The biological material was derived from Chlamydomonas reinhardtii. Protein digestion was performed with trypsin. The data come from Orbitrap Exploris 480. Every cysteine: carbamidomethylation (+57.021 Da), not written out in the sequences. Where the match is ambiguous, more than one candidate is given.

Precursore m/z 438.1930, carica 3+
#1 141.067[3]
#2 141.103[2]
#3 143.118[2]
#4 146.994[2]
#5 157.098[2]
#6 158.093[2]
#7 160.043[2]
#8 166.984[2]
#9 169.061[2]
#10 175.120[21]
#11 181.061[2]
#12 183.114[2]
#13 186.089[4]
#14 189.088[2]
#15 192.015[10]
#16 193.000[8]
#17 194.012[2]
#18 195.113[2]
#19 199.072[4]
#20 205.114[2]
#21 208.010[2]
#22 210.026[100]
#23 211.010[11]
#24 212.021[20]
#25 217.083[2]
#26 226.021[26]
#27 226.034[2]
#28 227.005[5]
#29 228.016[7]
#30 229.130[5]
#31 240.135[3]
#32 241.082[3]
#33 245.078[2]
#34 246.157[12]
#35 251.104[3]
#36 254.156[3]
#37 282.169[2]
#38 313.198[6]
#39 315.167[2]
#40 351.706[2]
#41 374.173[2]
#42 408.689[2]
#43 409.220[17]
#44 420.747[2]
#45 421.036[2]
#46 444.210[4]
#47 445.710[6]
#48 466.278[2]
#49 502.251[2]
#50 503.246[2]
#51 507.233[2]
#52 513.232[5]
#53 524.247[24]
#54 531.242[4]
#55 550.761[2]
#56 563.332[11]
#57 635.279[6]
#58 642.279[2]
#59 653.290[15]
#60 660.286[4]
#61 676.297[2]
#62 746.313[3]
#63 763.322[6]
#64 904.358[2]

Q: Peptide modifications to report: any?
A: No modifications to list.

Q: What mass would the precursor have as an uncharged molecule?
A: The expression (m/z − 1.00728) × 3 evaluates to 1311.557 Da.

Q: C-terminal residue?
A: R = arginine.

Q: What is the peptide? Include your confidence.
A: KEGESEEDYAR
Estimated confidence: 99%
Alternative assignments: none close

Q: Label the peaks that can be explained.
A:
524.247 → y4
175.120 → y1
409.220 → y3
653.290 → y5
246.157 → y2
635.279 → y5-H2O
513.232 → b5-H2O
229.130 → y2-NH3
660.286 → b6
531.242 → b5
444.210 → b4
240.135 → b2-H2O
158.093 → y1-NH3
205.114 → y3^2+
315.167 → b3
904.358 → b8
503.246 → a5
642.279 → b6-H2O